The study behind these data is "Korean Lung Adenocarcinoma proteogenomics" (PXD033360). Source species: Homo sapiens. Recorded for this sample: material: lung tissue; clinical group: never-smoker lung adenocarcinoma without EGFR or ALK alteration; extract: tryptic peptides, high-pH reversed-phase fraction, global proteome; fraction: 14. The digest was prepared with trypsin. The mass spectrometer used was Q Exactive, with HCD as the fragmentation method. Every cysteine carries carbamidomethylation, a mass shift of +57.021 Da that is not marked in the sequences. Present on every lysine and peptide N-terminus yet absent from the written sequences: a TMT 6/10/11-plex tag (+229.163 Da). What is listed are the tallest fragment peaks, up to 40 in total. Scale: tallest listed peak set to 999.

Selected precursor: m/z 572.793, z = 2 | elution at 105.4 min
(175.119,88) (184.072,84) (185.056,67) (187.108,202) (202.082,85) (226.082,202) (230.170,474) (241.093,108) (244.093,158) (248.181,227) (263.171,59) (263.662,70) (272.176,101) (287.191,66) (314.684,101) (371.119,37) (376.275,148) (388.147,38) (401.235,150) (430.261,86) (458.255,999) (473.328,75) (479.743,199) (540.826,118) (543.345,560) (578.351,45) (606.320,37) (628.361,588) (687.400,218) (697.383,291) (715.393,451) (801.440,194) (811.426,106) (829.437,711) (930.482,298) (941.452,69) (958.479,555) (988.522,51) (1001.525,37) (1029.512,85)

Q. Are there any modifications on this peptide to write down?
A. No modification to report.

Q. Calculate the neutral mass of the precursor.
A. 1143.571 Da, i.e. (m/z − 1.00728) × 2.

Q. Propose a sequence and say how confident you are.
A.
1. GNGIGSNEAP, 0.99

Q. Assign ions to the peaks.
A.
m/z 184.072: internal-SN-H2O
m/z 187.108: y2
m/z 202.082: internal-SN
m/z 226.082: internal-NE-H2O
m/z 230.170: tag ion
m/z 244.093: internal-NE
m/z 287.191: b1
m/z 388.147: internal-GSNE
m/z 401.235: b2
m/z 430.261: a3
m/z 458.255: b3
m/z 628.361: b5
m/z 687.400: a6
m/z 697.383: b6-H2O
m/z 715.393: b6
m/z 801.440: a7
m/z 811.426: b7-H2O
m/z 829.437: b7
m/z 930.482: a8
m/z 941.452: b8-NH3
m/z 958.479: b8
m/z 1001.525: a9
m/z 1029.512: b9

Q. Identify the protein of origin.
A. Tripartite motif-containing protein 29 (TRIM29, Q14134), residues 579 to 588.

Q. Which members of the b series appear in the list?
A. b1, b2, b3, b5, b6, b7, b8 and b9.